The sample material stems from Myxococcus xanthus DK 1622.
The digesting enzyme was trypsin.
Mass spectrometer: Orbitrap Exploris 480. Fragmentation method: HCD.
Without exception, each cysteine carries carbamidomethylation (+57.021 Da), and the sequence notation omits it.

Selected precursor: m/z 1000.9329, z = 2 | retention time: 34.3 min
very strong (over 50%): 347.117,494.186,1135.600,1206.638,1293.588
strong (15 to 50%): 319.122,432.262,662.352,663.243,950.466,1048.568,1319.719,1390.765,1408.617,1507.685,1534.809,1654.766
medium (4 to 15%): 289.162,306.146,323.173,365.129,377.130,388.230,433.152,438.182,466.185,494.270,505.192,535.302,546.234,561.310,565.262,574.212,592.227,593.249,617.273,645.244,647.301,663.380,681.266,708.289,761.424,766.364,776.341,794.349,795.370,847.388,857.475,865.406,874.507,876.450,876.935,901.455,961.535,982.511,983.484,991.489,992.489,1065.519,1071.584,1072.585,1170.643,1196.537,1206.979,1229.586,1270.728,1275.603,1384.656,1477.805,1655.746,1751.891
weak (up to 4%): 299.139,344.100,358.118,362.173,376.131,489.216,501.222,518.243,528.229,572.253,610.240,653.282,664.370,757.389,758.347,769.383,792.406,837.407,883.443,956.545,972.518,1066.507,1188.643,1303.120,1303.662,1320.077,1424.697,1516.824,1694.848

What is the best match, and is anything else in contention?
CWFVDPMDGTQEFVNR
Reliability: near certain, 99%
Next best: n/a

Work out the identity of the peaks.
mz,ion
1293.588,y11
347.117,b2
494.186,b3
319.122,a2
1408.617,y12
950.466,y8
1507.685,y13
1654.766,y14
647.301,y11^2+
708.289,b5
466.185,a3
593.249,b4
535.302,y4
289.162,y2
388.230,y3
565.262,a4
1196.537,y10
792.406,y6
362.173,internal FVD
Another precursor seems to contribute: TFGCGSAIASSSLVTEWVK, 2+, precursor 1000.49. Ions: b3 306.146, y3 432.262, y5 662.352, b7 681.266, y6 761.424, b8 794.349, y7 874.507, y8 961.535, y9 1048.568, y10 1135.600, y11 1206.638, y12 1319.719, y13 1390.765, y15 1534.809, y16 1694.848